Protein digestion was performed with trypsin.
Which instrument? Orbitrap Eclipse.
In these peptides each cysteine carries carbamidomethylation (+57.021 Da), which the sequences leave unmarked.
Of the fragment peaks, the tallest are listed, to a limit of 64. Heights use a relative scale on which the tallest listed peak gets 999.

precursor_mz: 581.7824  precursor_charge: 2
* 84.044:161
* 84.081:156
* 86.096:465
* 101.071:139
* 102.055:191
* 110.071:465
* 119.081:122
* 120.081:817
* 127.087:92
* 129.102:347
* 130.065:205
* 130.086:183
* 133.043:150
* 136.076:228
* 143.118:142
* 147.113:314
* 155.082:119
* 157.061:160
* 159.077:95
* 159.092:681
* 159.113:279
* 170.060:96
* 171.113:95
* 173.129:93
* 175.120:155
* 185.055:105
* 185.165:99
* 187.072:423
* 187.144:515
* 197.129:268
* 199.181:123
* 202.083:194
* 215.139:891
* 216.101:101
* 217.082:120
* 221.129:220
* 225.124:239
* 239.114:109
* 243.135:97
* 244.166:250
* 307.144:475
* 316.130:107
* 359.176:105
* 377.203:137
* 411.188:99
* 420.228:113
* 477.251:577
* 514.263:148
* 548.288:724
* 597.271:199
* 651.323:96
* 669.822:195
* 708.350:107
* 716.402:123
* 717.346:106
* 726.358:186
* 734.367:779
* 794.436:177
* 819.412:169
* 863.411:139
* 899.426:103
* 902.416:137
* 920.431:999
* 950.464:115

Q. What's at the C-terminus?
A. It is lysine (K).

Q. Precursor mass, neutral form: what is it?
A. Subtract 1.00728 from the m/z and multiply the result by 2: 1161.550 Da.

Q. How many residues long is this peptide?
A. 10 residues.

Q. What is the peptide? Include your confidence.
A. ELGEWAGLCK
Assignment confidence: very high, 99%

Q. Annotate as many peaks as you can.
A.
- y1, 147.113
- y2, 307.144
- y3, 420.228
- y4, 477.251
- y5, 548.288
- y6, 734.367
- y7, 863.411
- y8, 920.431
- b2, 243.135
- y1-H2O, 129.102
- y1-NH3, 130.086
- y6-NH3, 717.346
- y6-NH3^2+, 359.176
- y8-H2O, 902.416
- b2-H2O, 225.124
- b4-H2O, 411.188
- b5-H2O, 597.271
- a1, 102.055
- a2, 215.139
- int. LG-CO, 143.118
- int. GE-CO, 159.077
- int. LG, 171.113
- int. GE, 187.072
- int. EW, 316.130
- immonium E-H2O, 84.044
- immonium K-NH3, 84.081
- immonium L/I, 86.096
- immonium C(cam), 133.043
- immonium W, 159.092

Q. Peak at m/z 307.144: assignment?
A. Ion y2 is the peak at m/z 307.144: the last 2 residues (CK), charge 1+.

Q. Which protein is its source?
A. 40S ribosomal protein S12 (RPS12, A0A125YN63), residues 94 to 103.

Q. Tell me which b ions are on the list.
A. b2.